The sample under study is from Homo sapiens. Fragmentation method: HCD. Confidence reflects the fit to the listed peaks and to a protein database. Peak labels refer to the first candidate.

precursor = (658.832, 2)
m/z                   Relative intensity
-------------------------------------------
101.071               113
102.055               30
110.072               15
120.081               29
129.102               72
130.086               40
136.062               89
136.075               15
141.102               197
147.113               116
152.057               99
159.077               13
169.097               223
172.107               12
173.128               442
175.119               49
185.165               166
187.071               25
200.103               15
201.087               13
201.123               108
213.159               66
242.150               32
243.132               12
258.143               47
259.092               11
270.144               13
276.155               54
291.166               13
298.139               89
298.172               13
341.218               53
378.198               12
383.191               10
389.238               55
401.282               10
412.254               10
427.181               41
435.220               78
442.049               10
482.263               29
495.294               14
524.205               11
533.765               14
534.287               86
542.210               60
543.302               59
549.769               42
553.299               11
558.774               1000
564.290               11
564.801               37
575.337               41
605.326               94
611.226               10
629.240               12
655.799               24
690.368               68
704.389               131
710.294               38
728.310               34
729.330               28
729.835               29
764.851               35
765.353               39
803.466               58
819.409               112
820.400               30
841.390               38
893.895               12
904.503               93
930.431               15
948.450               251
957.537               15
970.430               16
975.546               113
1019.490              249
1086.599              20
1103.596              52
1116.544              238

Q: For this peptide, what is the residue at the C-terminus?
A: K, that is, lysine.

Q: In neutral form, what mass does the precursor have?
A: 1315.649 Da, calculated as (m/z − 1.00728) × 2.

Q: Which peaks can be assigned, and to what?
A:
y1 147.113
y2 276.155
y3 389.238
y5 575.337
y6 690.368
y7 819.409
y8 948.450
y9 1019.490
y10 1116.544
y10^2 558.774
b2 201.123
b3 298.172
y1-H2O 129.102
y1-NH3 130.086
y2-H2O 258.143
y10-H2O^2 549.769
a2 173.128
int PA-CO 141.102
int PA 169.097
int VL-CO 185.165
int AE 201.087
int VL 213.159
int LE 243.132
int EE 259.092
int PAE 298.139
int PAEE 427.181
int PAEED 542.210
int PAEEDS 629.240
immonium E 102.055

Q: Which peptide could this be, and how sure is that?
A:
#1 SLPAEEDSVLEK (prob. 99%)